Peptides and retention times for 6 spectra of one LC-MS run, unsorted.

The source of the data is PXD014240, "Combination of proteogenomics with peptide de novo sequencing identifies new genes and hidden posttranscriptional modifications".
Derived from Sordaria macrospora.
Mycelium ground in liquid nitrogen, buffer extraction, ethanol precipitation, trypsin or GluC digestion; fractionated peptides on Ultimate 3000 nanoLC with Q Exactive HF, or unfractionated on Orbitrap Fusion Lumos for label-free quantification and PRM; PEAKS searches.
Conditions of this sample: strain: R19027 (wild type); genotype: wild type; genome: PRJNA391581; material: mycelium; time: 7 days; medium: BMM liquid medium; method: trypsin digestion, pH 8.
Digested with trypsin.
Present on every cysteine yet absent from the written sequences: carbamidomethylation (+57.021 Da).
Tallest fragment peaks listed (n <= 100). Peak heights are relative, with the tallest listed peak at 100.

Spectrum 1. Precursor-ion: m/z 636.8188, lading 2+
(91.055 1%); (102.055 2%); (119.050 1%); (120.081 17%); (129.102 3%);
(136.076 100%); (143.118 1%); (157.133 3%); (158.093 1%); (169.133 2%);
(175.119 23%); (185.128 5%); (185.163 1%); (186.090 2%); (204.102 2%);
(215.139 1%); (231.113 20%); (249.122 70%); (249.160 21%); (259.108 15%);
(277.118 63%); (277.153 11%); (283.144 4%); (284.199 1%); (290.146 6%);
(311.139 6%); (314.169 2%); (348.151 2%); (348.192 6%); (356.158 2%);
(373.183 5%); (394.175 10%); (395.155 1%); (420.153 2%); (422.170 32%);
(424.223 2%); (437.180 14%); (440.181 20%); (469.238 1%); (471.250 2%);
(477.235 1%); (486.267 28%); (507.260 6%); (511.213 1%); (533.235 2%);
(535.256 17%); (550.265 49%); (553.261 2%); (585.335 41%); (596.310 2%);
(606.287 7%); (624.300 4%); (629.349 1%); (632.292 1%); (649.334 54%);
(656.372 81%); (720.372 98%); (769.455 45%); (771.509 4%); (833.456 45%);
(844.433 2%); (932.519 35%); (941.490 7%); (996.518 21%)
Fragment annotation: a1 102.06, imm(F) 120.08, imm(Y) 136.08, internal-LA-CO 157.13, y1-NH3 158.09, y1 175.12, internal-LA 185.13, a2 249.12, internal-YL-CO 249.16, b2-H2O 259.11, b2 277.12, internal-YL 277.15, internal-FY-CO 283.14, internal-LAV 284.20, y2 290.15, internal-FY 311.14, internal-YLA 348.19, y3-CH4SO 373.18, y3-NH3 420.15, b3-H2O 422.17, internal-FYL 424.22, y3 437.18, b3 440.18, y4-CH4SO 486.27, y4-NH3 533.24, b4-H2O 535.26, y4 550.27, b4 553.26, y5-CH4SO 585.34, a5 596.31, b5-H2O 606.29, b5 624.30, y5 649.33, y6-CH4SO 656.37, y6 720.37, y7-CH4SO 769.46, y7 833.46, y8-CH4SO 932.52, y8 996.52
Ranked matches:
#1 EFYLAVLM[+15.9949]DR (99%)
RT (min): 70.3

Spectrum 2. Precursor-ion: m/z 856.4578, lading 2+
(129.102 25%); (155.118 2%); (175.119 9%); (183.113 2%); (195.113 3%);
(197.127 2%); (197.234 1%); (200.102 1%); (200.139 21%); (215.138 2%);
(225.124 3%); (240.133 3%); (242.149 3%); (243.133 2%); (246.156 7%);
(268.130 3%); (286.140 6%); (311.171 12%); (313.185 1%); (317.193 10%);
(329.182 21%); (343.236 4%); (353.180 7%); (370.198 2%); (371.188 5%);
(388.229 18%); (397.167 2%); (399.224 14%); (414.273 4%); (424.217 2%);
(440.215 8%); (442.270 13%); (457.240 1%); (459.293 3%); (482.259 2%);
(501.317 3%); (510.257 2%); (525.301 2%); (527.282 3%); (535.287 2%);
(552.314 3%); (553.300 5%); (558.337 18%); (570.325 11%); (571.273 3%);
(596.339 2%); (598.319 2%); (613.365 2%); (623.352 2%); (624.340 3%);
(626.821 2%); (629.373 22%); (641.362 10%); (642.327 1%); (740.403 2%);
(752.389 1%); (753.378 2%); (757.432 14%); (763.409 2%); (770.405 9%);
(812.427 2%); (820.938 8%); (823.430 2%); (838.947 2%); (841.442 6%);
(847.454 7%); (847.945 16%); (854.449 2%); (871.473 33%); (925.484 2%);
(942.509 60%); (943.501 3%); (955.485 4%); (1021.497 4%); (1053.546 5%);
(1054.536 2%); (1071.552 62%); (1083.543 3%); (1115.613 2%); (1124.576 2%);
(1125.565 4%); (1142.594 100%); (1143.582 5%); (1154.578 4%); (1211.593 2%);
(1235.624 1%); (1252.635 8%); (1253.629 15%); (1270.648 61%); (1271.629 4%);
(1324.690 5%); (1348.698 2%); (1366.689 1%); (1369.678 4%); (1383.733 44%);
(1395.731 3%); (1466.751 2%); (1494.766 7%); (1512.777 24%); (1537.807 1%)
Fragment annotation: y1 175.12, b2-NH3 183.11, internal-QA 200.10, b2 200.14, internal-EL-CO 215.14, internal-EL-H2O 225.12, internal-LQ 242.15, internal-EL 243.13, y2 246.16, b3-H2O 311.17, internal-LQA 313.19, y3 317.19, b3 329.18, y4 388.23, a4 414.27, b4 442.27, y5 501.32, b5-H2O 552.31, b5-NH3 553.30, y6 558.34, b5 570.33, a6 613.37, b6-H2O 623.35, b6-NH3 624.34, y13-H2O(2+) 626.82, y7 629.37, b6 641.36, y8-NH3 740.40, b7-H2O 752.39, b7-NH3 753.38, y8 757.43, b7 770.41, y16-NH3(2+) 812.43, y16(2+) 820.94, b8-H2O 823.43, b8 841.44, precursor-H2O(2+) 847.45, precursor-NH3(2+) 847.95, y9-NH3 854.45, y9 871.47, y10-NH3 925.48, y10 942.51, b9 955.49, y11-H2O 1053.55, y11-NH3 1054.54, y11 1071.55, b10 1083.54, y12-H2O 1124.58, y12-NH3 1125.57, y12 1142.59, b11 1154.58, b12 1211.59, y13-H2O 1252.64, y13-NH3 1253.63, y13 1270.65, b13 1324.69, y14 1383.73, b14 1395.73, b15 1466.75, y15-H2O 1494.77, y15 1512.78, b16 1537.81
Ranked matches:
#1 AKELQAEANQAGIAAAR (99%)
RT (min): 21.6

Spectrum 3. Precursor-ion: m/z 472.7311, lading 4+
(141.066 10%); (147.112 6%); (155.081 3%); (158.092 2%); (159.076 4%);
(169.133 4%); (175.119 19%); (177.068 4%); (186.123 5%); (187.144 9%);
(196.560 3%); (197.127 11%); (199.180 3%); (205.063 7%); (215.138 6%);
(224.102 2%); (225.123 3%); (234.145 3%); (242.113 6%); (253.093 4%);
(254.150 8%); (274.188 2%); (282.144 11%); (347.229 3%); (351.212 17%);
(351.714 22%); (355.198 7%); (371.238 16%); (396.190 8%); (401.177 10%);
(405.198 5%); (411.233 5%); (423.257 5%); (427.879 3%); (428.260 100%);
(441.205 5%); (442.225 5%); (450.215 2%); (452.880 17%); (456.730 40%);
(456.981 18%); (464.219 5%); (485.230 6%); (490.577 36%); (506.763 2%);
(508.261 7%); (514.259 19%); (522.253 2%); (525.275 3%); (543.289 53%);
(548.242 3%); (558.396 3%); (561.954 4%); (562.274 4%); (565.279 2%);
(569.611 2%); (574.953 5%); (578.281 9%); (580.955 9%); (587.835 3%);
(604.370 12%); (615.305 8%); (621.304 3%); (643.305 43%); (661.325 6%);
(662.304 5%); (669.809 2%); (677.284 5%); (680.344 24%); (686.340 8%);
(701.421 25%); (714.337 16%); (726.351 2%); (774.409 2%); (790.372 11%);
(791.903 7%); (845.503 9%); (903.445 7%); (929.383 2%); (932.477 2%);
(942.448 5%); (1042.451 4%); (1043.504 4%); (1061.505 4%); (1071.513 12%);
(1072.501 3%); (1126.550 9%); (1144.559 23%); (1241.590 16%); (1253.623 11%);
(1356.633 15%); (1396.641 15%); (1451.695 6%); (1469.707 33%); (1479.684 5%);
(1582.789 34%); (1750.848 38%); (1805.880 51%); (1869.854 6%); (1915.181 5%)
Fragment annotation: b2-CH4SO 141.07, internal-GP 155.08, y1-NH3 158.09, internal-GT 159.08, internal-PV-CO 169.13, y1 175.12, a2 177.07, y3(2+) 186.12, internal-TL-CO 187.14, internal-PV 197.13, b2 205.06, internal-TL 215.14, b3-CH4SO 242.11, internal-HD 253.09, internal-GPV 254.15, y2 274.19, b4-CH4SO 355.20, y3 371.24, y7-H2O(2+) 396.19, y7(2+) 405.20, y4-NH3 411.23, y4 428.26, y11(3+) 452.88, precursor-CH4SO(4+) 456.73, precursor-CH4SO(4+)+i 456.98, y12(3+) 490.58, y5-H2O 525.28, y5 543.29, internal-DRFE 548.24, y14(3+) 561.95, y15(3+) 580.96, y10(2+) 621.30, y11-H2O(2+) 669.81, y6 680.34, y12-H2O(2+) 726.35, y13(2+) 791.90, b8-H2O 932.48, b9-H2O 1061.51, b10-CH4SO 1144.56, y10 1241.59, y11 1356.63, b12-CH4SO 1396.64, y12-H2O 1451.70, y12 1469.71, y13 1582.79
Ranked matches:
#1 M[+15.9949]GTLIDRFEEHDGPVR (99%)
Probable second peptide in the scan: RDELEAPGSLLSK, 3+, precursor 472.26. Ions: y1 147.11, y2 234.15, y3 347.23, b3 401.18, b4 514.26, b5 643.31, y7 701.42, b6 714.34
RT (min): 38.7

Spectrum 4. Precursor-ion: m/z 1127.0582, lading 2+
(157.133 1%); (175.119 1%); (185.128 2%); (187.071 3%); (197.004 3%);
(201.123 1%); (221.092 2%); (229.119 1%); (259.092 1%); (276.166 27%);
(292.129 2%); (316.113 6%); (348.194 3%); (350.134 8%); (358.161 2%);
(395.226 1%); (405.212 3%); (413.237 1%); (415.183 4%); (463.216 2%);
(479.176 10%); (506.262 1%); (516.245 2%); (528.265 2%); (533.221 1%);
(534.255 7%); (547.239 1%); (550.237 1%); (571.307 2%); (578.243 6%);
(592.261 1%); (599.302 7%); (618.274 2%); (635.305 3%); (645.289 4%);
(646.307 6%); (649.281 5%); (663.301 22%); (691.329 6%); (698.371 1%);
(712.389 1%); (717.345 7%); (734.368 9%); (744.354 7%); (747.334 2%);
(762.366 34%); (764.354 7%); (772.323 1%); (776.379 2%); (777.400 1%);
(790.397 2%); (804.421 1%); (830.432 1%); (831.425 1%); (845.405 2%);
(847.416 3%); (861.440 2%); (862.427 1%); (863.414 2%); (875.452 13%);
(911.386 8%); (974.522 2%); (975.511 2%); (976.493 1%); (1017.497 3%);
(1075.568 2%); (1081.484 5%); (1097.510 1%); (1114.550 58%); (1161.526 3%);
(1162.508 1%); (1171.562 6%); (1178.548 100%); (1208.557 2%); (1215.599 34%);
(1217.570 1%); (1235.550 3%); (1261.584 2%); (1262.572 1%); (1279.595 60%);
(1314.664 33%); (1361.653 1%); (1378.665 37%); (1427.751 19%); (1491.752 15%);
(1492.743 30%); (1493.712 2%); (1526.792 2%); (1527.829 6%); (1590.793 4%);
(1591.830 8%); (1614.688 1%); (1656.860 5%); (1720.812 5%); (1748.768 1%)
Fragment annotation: a2 157.13, y1 175.12, b2 185.13, internal-GE 187.07, internal-VT 201.12, internal-YG 221.09, internal-EV 229.12, internal-EE 259.09, y2 276.17, internal-GEE 316.11, b3 348.19, internal-YGE 350.13, internal-EEV 358.16, b4 405.21, internal-GEEV 415.18, internal-LYGE 463.22, internal-YGEE 479.18, a5 506.26, b5-H2O 516.25, b5 534.26, a6 635.31, b6-H2O 645.29, b6 663.30, a7 734.37, b7-H2O 744.35, y7-NH3 747.33, b7 762.37, y7 764.35, b8 875.45, y8 911.39, b9 974.52, y10-CH4SO 1017.50, b10 1075.57, y10 1081.48, y11-CH4SO 1114.55, y11-NH3 1161.53, y11 1178.55, y12-CH4SO 1215.60, y12-H2O 1261.58, y12-NH3 1262.57, y12 1279.60, y13-CH4SO 1314.66, y13 1378.67, y14-CH4SO 1427.75, y14 1491.75, b15 1590.79
Ranked matches:
#1 ALYGEEVIVTPGIM[+15.9949]TGNTDTR (99%)
RT (min): 64.0

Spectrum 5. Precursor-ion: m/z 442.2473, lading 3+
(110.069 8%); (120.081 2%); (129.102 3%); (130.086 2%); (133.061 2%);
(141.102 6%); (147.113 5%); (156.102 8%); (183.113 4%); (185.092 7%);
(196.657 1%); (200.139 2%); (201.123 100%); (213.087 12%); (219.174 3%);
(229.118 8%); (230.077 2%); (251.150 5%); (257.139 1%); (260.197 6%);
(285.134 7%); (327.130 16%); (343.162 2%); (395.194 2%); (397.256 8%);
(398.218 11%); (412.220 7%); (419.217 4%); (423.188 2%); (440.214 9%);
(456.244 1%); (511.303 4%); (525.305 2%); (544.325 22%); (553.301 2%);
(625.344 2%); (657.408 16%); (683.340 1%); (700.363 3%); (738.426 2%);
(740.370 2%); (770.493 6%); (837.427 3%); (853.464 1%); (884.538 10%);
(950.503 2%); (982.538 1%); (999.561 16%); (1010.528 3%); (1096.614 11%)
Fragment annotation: imm(F) 120.08, y1-H2O 129.10, y1-NH3 130.09, y1 147.11, internal-PD-CO 185.09, a2 201.12, internal-PD 213.09, b2 229.12, internal-DN 230.08, internal-HL 251.15, internal-FH-CO 257.14, y2 260.20, internal-FH 285.13, internal-PDN 327.13, internal-DNL 343.16, y3 397.26, internal-IFH 398.22, b4-H2O 423.19, internal-IPDN 440.21, internal-DNLI 456.24, internal-LIFH 511.30, y4 544.33, internal-PDNLI 553.30, y5 657.41, internal-PDNLIF 700.36, y6 770.49, y7 884.54, y8-NH3 982.54, y8 999.56, y9 1096.61
Ranked matches:
#1 DIPDNLIFHLK (99%)
RT (min): 68.9

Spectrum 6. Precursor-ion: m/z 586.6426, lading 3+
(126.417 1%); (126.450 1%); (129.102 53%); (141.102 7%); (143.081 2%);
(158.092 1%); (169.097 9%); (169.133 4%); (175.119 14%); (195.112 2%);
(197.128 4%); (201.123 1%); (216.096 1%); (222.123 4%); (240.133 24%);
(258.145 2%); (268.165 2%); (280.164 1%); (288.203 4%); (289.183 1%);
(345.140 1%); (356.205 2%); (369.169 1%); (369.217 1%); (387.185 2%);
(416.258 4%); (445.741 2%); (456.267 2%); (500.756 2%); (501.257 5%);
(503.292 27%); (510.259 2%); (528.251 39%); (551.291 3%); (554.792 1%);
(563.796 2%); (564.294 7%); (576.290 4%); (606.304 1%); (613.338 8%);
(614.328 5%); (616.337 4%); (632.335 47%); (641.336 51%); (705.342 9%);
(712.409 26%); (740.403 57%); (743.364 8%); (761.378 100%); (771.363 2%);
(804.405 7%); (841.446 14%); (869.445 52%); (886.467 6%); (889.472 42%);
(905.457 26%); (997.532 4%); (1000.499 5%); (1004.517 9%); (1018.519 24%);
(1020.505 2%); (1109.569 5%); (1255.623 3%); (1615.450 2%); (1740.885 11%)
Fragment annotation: b2 143.08, y1-NH3 158.09, y1 175.12, internal-SQ 216.10, internal-EK-H2O 240.13, internal-EK 258.15, y2 288.20, internal-ESQ 345.14, b4 356.21, internal-EKE 387.19, y3 416.26, y8-H2O(2+) 500.76, y4 503.29, b6 528.25, b11-H2O(2+) 554.79, b11(2+) 563.80, a7 613.34, y5-H2O 614.33, y5 632.34, b7 641.34, a8 712.41, b8 740.40, y6-H2O 743.36, y6 761.38, a9 841.45, b9 869.45, y7 889.47, b10 997.53, y8-H2O 1000.50, y8 1018.52, b12 1255.62
Ranked matches:
#1 AAGRGDLVEKEESQIR (99%)
RT (min): 17.9